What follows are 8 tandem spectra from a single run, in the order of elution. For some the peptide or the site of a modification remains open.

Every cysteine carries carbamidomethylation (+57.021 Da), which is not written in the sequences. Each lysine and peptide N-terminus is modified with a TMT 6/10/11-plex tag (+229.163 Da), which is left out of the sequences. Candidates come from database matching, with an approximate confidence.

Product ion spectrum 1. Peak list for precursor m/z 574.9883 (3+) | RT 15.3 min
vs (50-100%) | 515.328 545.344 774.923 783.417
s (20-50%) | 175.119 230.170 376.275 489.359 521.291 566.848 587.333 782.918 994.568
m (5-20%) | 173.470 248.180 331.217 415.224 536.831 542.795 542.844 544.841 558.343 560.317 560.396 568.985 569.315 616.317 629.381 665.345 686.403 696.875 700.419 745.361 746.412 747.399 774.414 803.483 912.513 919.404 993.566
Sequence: YQPQ(deam)TANEAIK isolated at M+1 (leaning) / YQPQTAN(deam)EAIK isolated at M+1 (doubtful) / YQPQTANEAIK isolated at M+2 (doubtful)
Deamidation and a 13C precursor both add about 1 Da.
Species: Chaetomium thermophilum
Fragment annotation, taking the likeliest candidate: 230.170 is whole tag; 376.275 is y1; 489.359 is y2; 521.291 is b2; 560.396 is y3; 803.483 is y5

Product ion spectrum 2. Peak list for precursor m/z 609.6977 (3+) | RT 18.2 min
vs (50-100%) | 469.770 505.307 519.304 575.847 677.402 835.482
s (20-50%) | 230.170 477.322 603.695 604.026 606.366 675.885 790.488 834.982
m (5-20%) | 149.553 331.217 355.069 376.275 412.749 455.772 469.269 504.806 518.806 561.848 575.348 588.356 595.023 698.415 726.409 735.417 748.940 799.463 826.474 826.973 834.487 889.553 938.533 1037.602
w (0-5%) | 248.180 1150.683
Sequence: AVEKELAETK, carrying a sodium ion in place of a proton (+21.982 Da) at an undetermined site (fairly confident)
Species: Chaetomium thermophilum
Fragment annotation: 230.170 is whole tag; 376.275 is y1; 477.322 is y2; 519.304 is b5^2; 575.847 is b6^2; 588.356 is y3-H2O; 603.695 is p-H2O^3; 604.026 is p-NH3^3; 606.366 is y3; 675.885 is b8^2; 677.402 is y4; 726.409 is b9^2; 790.488 is y5; 1037.602 is b5; 1150.683 is b6

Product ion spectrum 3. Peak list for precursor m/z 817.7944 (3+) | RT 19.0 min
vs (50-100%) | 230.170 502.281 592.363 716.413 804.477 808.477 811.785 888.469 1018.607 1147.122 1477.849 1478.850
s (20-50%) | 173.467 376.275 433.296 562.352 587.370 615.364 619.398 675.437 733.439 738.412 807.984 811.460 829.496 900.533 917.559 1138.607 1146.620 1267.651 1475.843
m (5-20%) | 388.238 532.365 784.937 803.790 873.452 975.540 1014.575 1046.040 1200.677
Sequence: RVPKEDYEGQDLWK isolated at M+1 (fairly confident)
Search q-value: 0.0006
Species: Chaetomium thermophilum
Residues the ladder does not order: R1-D6, Y7-E8, G9-D11
Fragment annotation: 230.170 is whole tag; 376.275 is y1; 562.352 is y2; 592.363 is b6^2; 675.437 is y3; 738.412 is b8^2; 811.460 is p-H2O^3; 811.785 is p-NH3^3; 888.469 is b11^2; 975.540 is y6; 1267.651 is y8

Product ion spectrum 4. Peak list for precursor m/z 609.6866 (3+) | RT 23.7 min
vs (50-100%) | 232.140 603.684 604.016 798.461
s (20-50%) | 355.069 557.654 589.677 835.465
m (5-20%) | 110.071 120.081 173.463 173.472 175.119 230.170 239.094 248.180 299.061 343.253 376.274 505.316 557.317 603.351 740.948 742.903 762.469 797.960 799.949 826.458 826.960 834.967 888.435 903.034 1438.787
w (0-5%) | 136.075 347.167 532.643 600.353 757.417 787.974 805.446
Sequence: LIFAGKQLEDGR + a sodium ion in place of a proton (+21.982 Da) (site open) (doubtful)
Fragment annotation: 120.081 is F immonium; 175.119 is y1; 230.170 is whole tag; 232.140 is y2; 343.253 is b1; 347.167 is y3; 603.684 is p-H2O^3; 604.016 is p-NH3^3; 740.948 is b9^2; 742.903 is y11^2; 798.461 is b10^2

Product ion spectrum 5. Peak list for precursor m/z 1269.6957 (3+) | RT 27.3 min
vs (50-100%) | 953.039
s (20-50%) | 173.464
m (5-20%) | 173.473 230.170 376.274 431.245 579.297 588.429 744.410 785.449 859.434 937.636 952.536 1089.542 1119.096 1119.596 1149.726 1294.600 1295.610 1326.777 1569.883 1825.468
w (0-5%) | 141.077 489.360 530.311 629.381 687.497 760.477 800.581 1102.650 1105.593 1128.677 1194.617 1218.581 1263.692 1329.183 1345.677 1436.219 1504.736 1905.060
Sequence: SNVVDDMVEANTVLYKPGEHPDHIVVIK isolated at M+1 (fairly confident)
Species: Chaetomium thermophilum
Residues the ladder does not order: S1-N2, M7-V8, A10-K16, P17-H20, P21-D22
Fragment annotation: 230.170 is whole tag; 376.274 is y1; 431.245 is b2; 489.360 is y2; 530.311 is b3; 588.429 is y3; 629.381 is b4; 687.497 is y4; 744.410 is b5; 785.449 is y12^2; 800.581 is y5; 859.434 is b6; 937.636 is y6; 1089.542 is b8; 1119.096 is b16^2; 1119.596 is b16^2 13C; 1149.726 is y8; 1218.581 is b9; 1263.692 is p-NH3^3; 1329.183 is b20^2; 1569.883 is y12

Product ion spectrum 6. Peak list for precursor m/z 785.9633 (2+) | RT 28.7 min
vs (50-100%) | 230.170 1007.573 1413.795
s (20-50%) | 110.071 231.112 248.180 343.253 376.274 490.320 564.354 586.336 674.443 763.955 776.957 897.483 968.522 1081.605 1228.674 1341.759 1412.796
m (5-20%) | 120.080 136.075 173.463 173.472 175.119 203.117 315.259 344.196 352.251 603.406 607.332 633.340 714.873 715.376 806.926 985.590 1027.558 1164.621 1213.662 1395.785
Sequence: LFLAPVDTSK, carrying a sodium ion in place of a proton (+21.982 Da) at an undetermined site (fairly confident)
Species: Chaetomium thermophilum
Fragment annotation: 120.080 is F immonium; 230.170 is whole tag; 315.259 is a1; 343.253 is b1; 376.274 is y1; 490.320 is b2; 564.354 is y3; 603.406 is b3; 674.443 is b4; 776.957 is p-H2O^2; 897.483 is y6; 968.522 is y7; 1007.573 is b7; 1081.605 is y8; 1228.674 is y9

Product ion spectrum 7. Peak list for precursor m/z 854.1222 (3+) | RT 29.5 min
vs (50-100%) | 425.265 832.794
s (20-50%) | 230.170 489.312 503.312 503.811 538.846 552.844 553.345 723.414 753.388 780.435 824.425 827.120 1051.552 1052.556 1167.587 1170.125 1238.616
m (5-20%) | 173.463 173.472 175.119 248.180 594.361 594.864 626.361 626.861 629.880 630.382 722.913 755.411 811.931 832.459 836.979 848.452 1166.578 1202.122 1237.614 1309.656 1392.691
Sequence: FKDGVVM(ox)AADNLASYGSLAR isolated at M+1 (fairly confident)
Species: Chaetomium thermophilum
Residues the ladder does not order: F1-D3, G4-V5, S14-A19
Fragment annotation: 175.119 is y1; 230.170 is whole tag; 425.265 is b3^2; 503.312 is b5^2; 503.811 is b5^2 13C; 552.844 is b6^2; 553.345 is b6^2 13C; 626.361 is b7^2; 626.861 is b7^2 13C; 753.388 is y7; 811.931 is b11^2; 824.425 is y8; 832.459 is p-CH4SO^3; 832.794 is p-CH4SO^3 13C; 1051.552 is y10; 1052.556 is y10 13C; 1166.578 is y11; 1167.587 is y11 13C; 1237.614 is y12; 1238.616 is y12 13C

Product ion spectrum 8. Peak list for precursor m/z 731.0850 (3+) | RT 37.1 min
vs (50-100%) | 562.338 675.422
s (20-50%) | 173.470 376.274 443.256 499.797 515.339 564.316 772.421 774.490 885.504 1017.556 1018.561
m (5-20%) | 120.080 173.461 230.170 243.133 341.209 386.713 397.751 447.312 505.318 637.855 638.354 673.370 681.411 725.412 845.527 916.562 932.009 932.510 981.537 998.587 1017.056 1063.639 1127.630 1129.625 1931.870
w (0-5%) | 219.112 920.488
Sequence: ATLPCLLEFAAVIGEK isolated at M+1 (fairly confident)
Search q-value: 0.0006
Species: Chaetomium thermophilum
Residues the ladder does not order: A1-L3, P4-C5
Fragment annotation: 120.080 is F immonium; 219.112 is FA internal; 230.170 is whole tag; 243.133 is LE internal; 376.274 is y1; 505.318 is y2; 515.339 is b3; 562.338 is y3; 675.422 is y4; 772.421 is b5; 774.490 is y5; 845.527 is y6; 885.504 is b6; 916.562 is y7; 998.587 is b7; 1063.639 is y8; 1127.630 is b8

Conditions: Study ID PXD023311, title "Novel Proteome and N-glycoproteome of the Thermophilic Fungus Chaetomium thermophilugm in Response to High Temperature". Source organism: Thermochaetoides thermophila. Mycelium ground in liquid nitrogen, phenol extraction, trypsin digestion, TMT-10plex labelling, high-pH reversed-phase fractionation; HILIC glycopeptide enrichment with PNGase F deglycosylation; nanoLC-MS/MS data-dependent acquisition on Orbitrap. Sample details: strain: CGMCC 3.17990; material: mycelium; medium: CCM medium; time: 3 days growth; temperature: 30, 50 and 55 °C mixed in one TMT set; fraction: 1. Digestion was done with trypsin. Tandem mass spectra were obtained on Q Exactive Plus by means of HCD fragmentation.